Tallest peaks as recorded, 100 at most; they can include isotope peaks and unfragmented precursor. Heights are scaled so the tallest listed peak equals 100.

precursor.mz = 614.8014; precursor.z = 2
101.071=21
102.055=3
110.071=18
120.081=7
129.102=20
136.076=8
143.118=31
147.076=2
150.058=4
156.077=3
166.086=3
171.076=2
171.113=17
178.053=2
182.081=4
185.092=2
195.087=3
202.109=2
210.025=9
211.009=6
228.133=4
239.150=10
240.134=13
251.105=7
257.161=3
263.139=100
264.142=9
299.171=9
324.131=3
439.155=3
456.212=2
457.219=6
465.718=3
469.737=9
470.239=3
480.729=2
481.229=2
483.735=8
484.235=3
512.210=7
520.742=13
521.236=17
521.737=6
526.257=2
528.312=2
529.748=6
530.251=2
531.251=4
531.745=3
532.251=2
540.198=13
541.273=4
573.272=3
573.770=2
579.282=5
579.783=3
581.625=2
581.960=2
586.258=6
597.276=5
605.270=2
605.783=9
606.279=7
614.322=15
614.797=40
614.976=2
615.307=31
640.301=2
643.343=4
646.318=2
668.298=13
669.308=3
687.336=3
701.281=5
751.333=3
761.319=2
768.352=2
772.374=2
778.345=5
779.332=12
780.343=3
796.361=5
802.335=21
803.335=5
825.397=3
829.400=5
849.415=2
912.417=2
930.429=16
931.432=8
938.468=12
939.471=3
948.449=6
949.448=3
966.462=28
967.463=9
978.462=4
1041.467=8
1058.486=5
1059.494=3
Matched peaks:
263.139 y2
614.797 prec^2
143.118 a2
966.462 b9
802.335 y7
101.071 immonium Q
110.071 immonium H
521.236 y9-NH3^2
171.113 b2
930.429 y8
520.742 y9-H2O^2
938.468 a9
299.171 b3
967.463 b9 M+1
264.142 y2 M+1
483.735 b9^2
931.432 y8 M+1
1041.467 y9-NH3
120.081 immonium F
948.449 b9-H2O
586.258 y5
457.219 y4
529.748 y9^2
521.737 y9-NH3^2 M+1
803.335 y7 M+1
1058.486 y9
579.282 y10^2
829.400 b8
228.133 int(VQ)
643.343 b6
484.235 b9^2 M+1
939.471 a9 M+1
166.086 y1
465.718 y8^2
949.448 b9-H2O M+1
324.131 int(EGH)
257.161 int(QK)
195.087 int(GH)
1059.494 y9 M+1
102.055 immonium E
579.783 y10^2 M+1
530.251 y9^2 M+1
912.417 y8-H2O
Peptide: AVQKSEEGHPF
Match confidence: fair
Close rivals: AVQKTDEGHPF, speculative
Measured neutral mass: 1227.588 Da

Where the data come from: Organism of origin: Homo sapiens. Conditions of this sample: material: prefrontal cortex, sarkosyl-insoluble filament extract; clinical group: FTLD-TDP type C; extract: sarkosyl-insoluble, chymotrypsin digest; fraction: 1. The digesting enzyme was chymotrypsin. Setup: Q Exactive Plus, HCD.